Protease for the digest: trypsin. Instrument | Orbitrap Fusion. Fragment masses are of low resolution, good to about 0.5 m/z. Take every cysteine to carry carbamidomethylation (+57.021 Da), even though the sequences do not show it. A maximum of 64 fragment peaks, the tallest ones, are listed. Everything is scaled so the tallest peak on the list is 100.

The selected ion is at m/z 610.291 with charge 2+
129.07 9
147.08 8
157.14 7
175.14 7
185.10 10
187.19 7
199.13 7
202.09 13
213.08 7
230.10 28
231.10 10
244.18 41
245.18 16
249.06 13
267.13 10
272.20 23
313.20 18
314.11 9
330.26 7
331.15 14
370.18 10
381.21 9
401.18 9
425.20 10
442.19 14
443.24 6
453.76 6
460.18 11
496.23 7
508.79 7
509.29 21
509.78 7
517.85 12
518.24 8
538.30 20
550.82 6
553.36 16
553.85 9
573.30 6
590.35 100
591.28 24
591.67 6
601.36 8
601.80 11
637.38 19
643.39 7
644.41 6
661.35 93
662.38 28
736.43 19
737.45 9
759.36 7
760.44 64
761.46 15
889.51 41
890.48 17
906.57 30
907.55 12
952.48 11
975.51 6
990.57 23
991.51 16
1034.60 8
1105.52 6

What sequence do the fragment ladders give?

Charge 2+ and m/z 610.291 put the neutral mass of the precursor at 1218.567 Da.

Starting from water plus a proton (19.018), the y series reads from the C-terminus:
y1 175.14: +156.12 = R
y 590.35: +415.21 = an open gap
y 661.35: +71.00 = A
y 760.44: +99.09 = V
y 889.51: +129.07 = E
y 990.57: +101.06 = T
y 1105.52: +114.95 = D
From: last y ion; to: whole peptide (MH+); difference: 114.05 = N

b ladder, starting at 1.007 for a proton, read from the N-terminus:
b2 230.10: +229.09 = a gap consistent with D + N, or K/Q + T
b3 331.15: +101.05 = T
b4 460.18: +129.03 = E

From these steps alone: NDTEVA[415.21 Da]R.

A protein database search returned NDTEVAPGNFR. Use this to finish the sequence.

415.21: PGNF, 415.186 by calculation
Whole peptide: calculated 1218.563 Da, measured 1218.567.

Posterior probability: 0.99
Fragment assignments:
157.14,y1-H2O
175.14,y1
202.09,a2
213.08,b2-NH3
230.10,b2
313.20,b3-H2O
331.15,b3
442.19,b4-H2O
460.18,b4
553.36,y10^2
573.30,y5-NH3
590.35,y5
591.28,y5 13C
601.36,precursor-H2O^2
643.39,y6-H2O
661.35,y6
662.38,y6 13C
760.44,y7
761.46,y7 13C
889.51,y8
890.48,y8 13C
990.57,y9
991.51,y9 13C
1105.52,y10